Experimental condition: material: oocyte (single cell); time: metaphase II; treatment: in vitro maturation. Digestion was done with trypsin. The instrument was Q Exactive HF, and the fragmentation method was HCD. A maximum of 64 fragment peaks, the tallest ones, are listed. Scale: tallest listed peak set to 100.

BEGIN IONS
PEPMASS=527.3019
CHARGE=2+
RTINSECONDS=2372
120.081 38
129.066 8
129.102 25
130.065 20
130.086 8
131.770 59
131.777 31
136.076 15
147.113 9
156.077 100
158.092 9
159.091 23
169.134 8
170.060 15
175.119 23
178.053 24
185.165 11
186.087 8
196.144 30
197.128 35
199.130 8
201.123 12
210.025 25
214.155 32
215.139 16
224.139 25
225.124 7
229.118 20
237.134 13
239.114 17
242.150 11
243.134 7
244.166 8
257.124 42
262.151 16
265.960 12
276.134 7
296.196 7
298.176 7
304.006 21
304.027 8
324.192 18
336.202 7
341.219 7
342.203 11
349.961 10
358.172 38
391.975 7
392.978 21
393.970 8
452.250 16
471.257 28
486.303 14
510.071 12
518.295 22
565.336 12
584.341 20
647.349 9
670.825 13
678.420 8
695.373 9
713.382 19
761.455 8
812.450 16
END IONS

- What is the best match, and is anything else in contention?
    QLVEILTTH (confidence 99%)

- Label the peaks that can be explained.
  {"156.08": "y1", "257.12": "y2", "358.17": "y3", "214.16": "a2", "471.26": "y4", "224.14": "b2-18", "518.30": "p-18^2", "584.34": "y5", "713.38": "y6", "324.19": "b3-17", "239.11": "y2-18", "452.25": "b4-18", "812.45": "y7", "565.34": "b5-18", "242.15": "b2", "342.20": "internal LVE", "695.37": "y6-18", "678.42": "b6-18", "225.12": "b2-17", "341.22": "b3"}

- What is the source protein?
  NACHT, LRR and PYD domains-containing protein 2 (NLRP2, Q9NX02), residues 54 to 62.

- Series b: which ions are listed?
  b2 and b3.

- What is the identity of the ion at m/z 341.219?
  The peak at m/z 341.219 is assigned to b3, which represents the first 3 residues (QLV), charge 1+.